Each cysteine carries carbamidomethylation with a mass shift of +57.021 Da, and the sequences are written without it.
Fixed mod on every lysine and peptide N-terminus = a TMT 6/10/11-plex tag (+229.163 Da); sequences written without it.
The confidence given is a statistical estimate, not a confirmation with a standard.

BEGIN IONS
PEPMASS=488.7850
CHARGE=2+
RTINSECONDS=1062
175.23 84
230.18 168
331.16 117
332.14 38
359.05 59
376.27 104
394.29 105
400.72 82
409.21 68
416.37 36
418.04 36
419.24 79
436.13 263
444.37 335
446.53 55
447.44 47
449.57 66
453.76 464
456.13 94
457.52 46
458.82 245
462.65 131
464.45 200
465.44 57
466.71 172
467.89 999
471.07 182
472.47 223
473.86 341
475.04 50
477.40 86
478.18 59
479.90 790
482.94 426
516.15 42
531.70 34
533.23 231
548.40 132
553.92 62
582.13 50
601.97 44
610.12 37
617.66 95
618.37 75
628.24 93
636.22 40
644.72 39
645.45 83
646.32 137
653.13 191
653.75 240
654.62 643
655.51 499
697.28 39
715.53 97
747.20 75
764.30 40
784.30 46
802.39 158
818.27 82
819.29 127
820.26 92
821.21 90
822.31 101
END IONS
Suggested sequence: TLPSSSR 99%
Modified residues: only the fixed ones
Chemical formula: C38[13C]4H74N11[15N]O14
Theoretical neutral mass: 975.5552 Da
Share of listed intensity explained: 23%
Cleavages seen: 4 of 6
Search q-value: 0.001
Taxon: Mus musculus
Observed mass: 975.555 Da
Order taken from the database: none
What each peak is: 436.13 -> y(4) | 533.23 -> y(5) | 646.32 -> y(6) | 331.16 -> b(1) | 444.37 -> b(2) | 802.39 -> b(6) | 419.24 -> y(4)-NH3 | 516.15 -> y(5)-NH3 | 697.28 -> b(5)-H2O | 416.37 -> a(2) | 628.24 -> b(4) or y(6)-H2O | 479.90 -> parent-H2O 2+

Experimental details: Sampled organism(s): Mus musculus. Digestion protease: trypsin. Fragmented using CID. The fragment scans are low resolution (about ±0.5 m/z).